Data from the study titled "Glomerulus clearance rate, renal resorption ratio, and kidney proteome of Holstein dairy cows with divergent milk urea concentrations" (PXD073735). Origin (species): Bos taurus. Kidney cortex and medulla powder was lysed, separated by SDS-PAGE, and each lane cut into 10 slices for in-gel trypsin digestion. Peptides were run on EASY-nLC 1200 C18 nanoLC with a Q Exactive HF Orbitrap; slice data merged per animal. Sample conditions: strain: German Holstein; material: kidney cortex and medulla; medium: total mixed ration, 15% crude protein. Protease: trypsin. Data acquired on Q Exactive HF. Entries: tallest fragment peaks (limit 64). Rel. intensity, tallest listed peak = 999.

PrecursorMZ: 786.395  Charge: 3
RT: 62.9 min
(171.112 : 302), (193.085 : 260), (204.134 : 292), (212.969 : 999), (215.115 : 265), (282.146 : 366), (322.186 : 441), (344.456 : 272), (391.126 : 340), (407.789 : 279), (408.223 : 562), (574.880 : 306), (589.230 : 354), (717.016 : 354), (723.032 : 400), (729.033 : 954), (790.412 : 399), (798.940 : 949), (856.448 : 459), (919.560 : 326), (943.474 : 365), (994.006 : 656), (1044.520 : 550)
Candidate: ATPTTC(pam)DPTQVDHSVLLVGFGK
Estimated confidence: 90%
Competing matches: none close
Modified residues: propionamide on C6
Chemical formula: C103H165N27O34S
Theoretical neutral mass: 2356.1733 Da
Explained intensity: 56%
Backbone bonds with an ion: 9 of 21
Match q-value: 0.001
From protein: Cathepsin W (CTSW, F1MHV4)
Location: 277-298
Marked peaks: 729.033 -> y20(3+) | 798.940 -> y15(2+) | 994.006 -> y18(2+) | 408.223 -> y4 | 1044.520 -> y19(2+) | 856.448 -> y16(2+) | 943.474 -> y17(2+) | 589.230 -> internal-PTTC(pam)D | 391.126 -> internal-TC(pam)D | 919.560 -> y9 | 204.134 -> y2